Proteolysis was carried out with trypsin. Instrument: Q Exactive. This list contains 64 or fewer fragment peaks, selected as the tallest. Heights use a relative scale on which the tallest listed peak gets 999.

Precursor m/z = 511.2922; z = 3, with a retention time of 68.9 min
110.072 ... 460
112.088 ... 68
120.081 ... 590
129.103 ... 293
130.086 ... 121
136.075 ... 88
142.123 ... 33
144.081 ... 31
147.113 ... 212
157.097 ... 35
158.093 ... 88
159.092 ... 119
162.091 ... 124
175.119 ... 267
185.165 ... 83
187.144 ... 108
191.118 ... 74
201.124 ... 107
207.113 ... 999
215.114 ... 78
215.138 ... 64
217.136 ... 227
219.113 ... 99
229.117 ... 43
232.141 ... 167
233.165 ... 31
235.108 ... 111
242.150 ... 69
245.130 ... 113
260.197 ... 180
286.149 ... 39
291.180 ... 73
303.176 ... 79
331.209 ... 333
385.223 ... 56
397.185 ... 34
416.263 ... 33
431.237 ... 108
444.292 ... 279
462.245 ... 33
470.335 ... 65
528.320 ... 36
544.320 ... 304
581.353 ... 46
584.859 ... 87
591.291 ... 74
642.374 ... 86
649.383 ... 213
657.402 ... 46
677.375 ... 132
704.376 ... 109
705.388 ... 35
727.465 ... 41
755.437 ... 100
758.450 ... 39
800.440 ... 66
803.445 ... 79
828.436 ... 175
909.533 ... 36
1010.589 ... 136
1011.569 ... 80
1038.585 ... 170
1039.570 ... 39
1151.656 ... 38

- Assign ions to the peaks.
  y1 (147.11); y2 (260.20); y3 2+ (187.14); y4 (470.34); y9 2+ (528.32); y10 2+ (584.86); y11 2+ (649.38); b2 (235.11); b6 (704.38); y1-H2O (129.10); y1-NH3 (130.09); a2 (207.11); Imm-R-NH3 (112.09); Imm-F (120.08)

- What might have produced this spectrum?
  SFEIARPNFPILK 0.99

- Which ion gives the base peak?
  m/z 207.113 is due to a2, that is, the first 2 residues (SF), charge 1+, minus CO.

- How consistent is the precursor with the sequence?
  Computed m/z 511.2926, giving -0.7 ppm error.

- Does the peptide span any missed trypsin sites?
  Missed sites: 0.

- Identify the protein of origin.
  Macro domain-containing protein (DPMN_091325, A0A9D4R0L9), residues 177 to 189.